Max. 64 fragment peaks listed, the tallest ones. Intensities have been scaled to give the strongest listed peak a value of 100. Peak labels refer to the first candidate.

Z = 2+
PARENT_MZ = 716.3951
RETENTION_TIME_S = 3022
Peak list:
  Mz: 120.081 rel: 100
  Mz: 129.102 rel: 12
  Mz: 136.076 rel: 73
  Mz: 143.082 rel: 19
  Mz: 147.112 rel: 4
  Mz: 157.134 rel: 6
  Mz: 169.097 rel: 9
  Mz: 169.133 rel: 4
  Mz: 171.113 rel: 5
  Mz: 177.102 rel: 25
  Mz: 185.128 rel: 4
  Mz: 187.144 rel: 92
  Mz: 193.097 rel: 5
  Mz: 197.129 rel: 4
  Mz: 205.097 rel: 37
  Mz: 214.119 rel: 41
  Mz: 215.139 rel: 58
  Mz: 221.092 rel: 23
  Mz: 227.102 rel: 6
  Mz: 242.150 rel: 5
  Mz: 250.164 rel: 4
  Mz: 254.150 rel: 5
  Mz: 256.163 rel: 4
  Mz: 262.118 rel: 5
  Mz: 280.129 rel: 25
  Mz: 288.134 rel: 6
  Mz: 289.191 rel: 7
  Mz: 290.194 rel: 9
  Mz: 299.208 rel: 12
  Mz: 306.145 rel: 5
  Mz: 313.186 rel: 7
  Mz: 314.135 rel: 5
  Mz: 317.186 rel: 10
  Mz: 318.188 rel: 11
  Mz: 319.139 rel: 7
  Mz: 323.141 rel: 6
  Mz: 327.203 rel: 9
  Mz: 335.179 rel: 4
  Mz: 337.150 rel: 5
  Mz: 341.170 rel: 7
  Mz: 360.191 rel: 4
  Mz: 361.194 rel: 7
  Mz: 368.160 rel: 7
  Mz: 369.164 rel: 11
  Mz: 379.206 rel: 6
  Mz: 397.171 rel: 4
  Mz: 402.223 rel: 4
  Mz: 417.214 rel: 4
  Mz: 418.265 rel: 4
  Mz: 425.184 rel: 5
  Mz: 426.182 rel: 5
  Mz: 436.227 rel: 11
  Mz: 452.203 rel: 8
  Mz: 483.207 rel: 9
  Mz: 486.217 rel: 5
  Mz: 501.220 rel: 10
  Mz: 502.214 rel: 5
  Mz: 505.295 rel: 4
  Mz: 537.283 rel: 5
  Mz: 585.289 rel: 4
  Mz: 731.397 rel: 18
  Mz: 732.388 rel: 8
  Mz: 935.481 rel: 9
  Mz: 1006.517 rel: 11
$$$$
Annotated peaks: y1 = 147.112, y4 = 418.265, y5 = 505.295, y7 = 731.397, y9 = 935.481, y10 = 1006.517, b2 = 143.082, b3 = 214.119, b4 = 327.203, y1-18 = 129.102, y3-18 = 299.208, int AAL = 256.163, int PES = 314.135, int PESTA = 486.217, int PESTAV = 585.289, immonium F = 120.081
Proposed sequence: AAALVAGFPESTAVK - 99%
PTMs: none | Theoretical neutral mass: 1430.7769 Da | Share of listed intensity explained: 31% | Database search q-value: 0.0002 | Neutral mass: 1430.776 Da

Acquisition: Sample details: material: conidial surface peptides (trypsin shaving); medium: potato dextrose agar. For digestion, trypsin was used. The measurements were made on Q Exactive HF.